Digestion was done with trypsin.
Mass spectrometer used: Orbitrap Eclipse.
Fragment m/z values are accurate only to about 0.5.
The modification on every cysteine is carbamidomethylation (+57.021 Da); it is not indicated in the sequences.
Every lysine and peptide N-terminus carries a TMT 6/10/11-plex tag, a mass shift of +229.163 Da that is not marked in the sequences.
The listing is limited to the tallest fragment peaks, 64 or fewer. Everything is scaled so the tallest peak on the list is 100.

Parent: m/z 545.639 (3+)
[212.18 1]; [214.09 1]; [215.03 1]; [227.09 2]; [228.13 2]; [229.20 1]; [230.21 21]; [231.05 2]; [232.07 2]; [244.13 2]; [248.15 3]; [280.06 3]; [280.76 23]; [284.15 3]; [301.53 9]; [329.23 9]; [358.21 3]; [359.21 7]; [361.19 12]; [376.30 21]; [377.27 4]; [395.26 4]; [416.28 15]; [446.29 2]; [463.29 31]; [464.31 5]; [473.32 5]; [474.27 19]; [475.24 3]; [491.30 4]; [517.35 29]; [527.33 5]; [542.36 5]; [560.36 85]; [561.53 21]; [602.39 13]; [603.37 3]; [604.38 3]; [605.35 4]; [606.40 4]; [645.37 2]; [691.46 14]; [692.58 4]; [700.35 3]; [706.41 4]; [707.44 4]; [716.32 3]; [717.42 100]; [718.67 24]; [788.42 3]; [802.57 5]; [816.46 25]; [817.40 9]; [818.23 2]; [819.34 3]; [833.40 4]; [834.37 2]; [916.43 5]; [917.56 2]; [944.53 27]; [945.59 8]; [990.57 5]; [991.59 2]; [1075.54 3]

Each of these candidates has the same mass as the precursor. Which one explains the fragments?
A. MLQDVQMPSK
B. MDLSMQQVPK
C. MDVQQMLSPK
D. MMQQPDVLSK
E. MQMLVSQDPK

Answer A: MLQDVQMPSK.

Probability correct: 99%
Peak assignments:
376.30: y1
463.29: y2
560.36: y3
280.76: y3²⁺
691.46: y4
517.35: y7²⁺
361.19: b1
474.27: b2
602.39: b3
717.42: b4
816.46: b5
944.53: b6
1075.54: b7
542.36: y3-H2O
700.35: b4-NH3
377.27: y1 M+1
464.31: y2 M+1
475.24: b2 M+1
561.53: y3 M+1
603.37: b3 M+1
692.58: y4 M+1
817.40: b5 M+1
945.59: b6 M+1